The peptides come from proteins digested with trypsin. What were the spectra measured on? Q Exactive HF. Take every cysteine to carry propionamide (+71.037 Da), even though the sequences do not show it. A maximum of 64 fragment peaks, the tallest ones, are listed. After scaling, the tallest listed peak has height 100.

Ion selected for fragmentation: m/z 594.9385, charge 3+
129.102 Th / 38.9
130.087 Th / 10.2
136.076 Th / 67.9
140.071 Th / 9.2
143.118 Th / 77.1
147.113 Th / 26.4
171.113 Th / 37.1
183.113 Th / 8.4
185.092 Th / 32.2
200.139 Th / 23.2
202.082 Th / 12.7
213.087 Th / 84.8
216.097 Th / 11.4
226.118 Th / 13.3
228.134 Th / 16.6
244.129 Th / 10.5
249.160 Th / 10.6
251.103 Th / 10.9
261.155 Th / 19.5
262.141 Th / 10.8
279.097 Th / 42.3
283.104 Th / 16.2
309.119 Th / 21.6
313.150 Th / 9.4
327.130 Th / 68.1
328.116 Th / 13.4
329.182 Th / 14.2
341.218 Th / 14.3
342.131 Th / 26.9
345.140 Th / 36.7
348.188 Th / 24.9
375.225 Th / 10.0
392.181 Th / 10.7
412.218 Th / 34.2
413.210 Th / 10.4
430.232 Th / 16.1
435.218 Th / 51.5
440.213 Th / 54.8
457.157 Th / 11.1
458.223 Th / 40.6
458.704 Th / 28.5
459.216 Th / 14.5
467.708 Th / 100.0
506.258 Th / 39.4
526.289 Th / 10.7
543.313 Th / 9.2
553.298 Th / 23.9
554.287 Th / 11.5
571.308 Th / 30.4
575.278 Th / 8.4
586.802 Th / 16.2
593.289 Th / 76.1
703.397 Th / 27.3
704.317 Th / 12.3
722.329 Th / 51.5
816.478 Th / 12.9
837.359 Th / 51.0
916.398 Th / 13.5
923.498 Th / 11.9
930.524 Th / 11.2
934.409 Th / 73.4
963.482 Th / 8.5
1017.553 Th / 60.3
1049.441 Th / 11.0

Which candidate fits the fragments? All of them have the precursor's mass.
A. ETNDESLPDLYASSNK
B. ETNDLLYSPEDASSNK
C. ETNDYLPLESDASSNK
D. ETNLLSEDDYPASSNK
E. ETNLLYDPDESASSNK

Chosen: E (ETNLLYDPDESASSNK). Matched b and y ion counts: 7 for A, 8 for B, 7 for C, 8 for D and 14 for E.

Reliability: very high, 99%
Peak assignments:
y1	147.113
y2	261.155
y3	348.188
y4	435.218
y5	506.258
y6	593.289
y7	722.329
y8	837.359
y9	934.409
y9++	467.708
y10	1049.441
b3	345.140
b4	458.223
b5	571.308
y1-H2O	129.102
y1-NH3	130.087
y2-NH3	244.129
y6-H2O	575.278
y7-H2O	704.317
y9-H2O	916.398
y9-H2O++	458.704
b2-H2O	213.087
b3-H2O	327.130
b3-NH3	328.116
b4-H2O	440.213
b5-H2O	553.298
b5-NH3	554.287
a4	430.232
a5	543.313
NL-CO internal	200.139
SN internal	202.082
TN internal	216.097
NL internal	228.134
YD-CO internal	251.103
YD internal	279.097
TNL internal	329.182
NLL internal	341.218
PDE internal	342.131
LYD internal	392.181
DPDE internal	457.157
Imm-Y	136.076